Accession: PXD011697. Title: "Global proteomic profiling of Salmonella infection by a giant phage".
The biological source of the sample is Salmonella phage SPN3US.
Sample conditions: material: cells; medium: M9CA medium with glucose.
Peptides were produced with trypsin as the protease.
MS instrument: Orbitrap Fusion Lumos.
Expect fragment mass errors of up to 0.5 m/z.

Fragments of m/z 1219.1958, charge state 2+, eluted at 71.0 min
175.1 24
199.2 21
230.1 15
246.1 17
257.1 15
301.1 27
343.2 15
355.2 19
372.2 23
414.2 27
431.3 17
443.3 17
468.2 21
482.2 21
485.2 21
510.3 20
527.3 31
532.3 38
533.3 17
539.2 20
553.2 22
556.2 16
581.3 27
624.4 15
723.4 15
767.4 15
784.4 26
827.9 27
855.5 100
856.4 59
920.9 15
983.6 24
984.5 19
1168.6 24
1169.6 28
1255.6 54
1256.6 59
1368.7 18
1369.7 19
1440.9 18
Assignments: 175.1: y1; 246.1: y2; 431.3: y3; 532.3: y4; 855.5: y7; 983.6: y8; 1168.6: y10; 1255.6: y11; 1368.7: y12; 527.3: b5; 784.4: b8; 414.2: y3-NH3; 510.3: b5-NH3; 581.3: b6-NH3; 767.4: b8-NH3; 199.2: a2; 533.3: y4 13C; 856.4: y7 13C; 1369.7: y12 13C
Hits:
  LLDNAAADLTAISGQKPLITK[Carbamidomethyl]AR (90%)
Chemical formula: C106H185N31O34
Precursor mass error: +2.9 ppm
Bond coverage: 11 of 22